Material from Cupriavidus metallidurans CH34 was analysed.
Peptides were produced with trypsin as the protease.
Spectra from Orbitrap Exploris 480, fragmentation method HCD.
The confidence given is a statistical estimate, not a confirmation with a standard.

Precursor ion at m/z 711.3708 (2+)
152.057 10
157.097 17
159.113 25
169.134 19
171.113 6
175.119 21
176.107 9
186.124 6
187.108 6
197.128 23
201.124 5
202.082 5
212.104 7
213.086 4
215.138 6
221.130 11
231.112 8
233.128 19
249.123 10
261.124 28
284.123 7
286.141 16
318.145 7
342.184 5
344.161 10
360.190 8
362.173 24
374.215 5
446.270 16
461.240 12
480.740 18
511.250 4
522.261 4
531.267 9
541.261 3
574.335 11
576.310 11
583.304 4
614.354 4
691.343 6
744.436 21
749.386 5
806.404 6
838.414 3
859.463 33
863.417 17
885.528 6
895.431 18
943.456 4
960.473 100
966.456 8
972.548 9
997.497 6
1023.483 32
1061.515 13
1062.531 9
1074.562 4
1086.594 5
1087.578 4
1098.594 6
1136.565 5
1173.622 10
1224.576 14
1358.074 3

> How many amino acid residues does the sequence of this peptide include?
13 residues long.

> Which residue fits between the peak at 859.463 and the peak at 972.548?
Subtraction gives 113.085, which matches the residue mass of leucine or isoleucine (L/I) (113.084).

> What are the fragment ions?
y1 +R	175.119
y3 +AQ	374.215
y5 +TV	574.335
y7 +GL	744.436
y8 +N[Deamidated]	859.463
y9 +I	972.548
y10 +N	1086.594
y11 +S	1173.622
b2 +FT	249.123
b2-H2O	231.112
b3-H2O	318.145
a2	221.130

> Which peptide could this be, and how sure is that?
1. FTSNIN[Deamidated]GLTVAQR - 99%

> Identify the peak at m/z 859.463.
At m/z 859.463 the ion is y8, which denotes the last 8 residues (NGLTVAQR), charge 1+.

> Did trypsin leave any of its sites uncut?
No site was missed.

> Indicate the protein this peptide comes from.
Flagellin (fliC2, Q1LCL5), residues 54 to 66.

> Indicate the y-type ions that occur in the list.
y1, y3, y5, y7, y8, y9, y10 and y11.